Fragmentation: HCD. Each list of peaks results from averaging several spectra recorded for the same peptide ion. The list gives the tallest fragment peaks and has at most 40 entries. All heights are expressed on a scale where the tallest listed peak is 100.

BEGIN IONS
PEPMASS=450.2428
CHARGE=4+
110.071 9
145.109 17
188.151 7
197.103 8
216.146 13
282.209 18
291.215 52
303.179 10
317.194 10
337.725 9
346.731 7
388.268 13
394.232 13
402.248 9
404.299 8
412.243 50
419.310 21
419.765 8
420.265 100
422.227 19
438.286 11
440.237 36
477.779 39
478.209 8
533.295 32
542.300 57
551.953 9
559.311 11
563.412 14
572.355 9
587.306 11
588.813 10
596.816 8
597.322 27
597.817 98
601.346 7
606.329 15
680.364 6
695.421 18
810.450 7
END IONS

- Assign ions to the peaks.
  291.215 → y1 +K[+144.1021]
563.412 → y2 +K[+144.1021]
282.209 → y2^2+
346.731 → y3^2+ +E
420.265 → y4^2+ +F
477.779 → y5^2+ +D
542.300 → y6^2+ +E
606.329 → y7^2+ +Q
216.146 → b1 +[+144.1021]-A
303.179 → b2 +S
440.237 → b3 +H
587.306 → b4 +F
337.725 → y3-H2O^2+
533.295 → y6-H2O^2+
597.322 → y7-H2O^2+
597.817 → y7-NH3^2+
422.227 → b3-H2O
188.151 → a1
412.243 → a3
559.311 → a4
402.248 → internal EK[+144.1021]
110.071 → imm. H
145.109 → intact tag

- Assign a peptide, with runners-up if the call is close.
  [+144.1021]-ASHFQEDFEK[+144.1021]K[+144.1021]
Reliability: secure

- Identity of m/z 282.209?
  The ion observed at m/z 282.209 is y2^2+. It represents the last 2 residues (KK), charge 2+.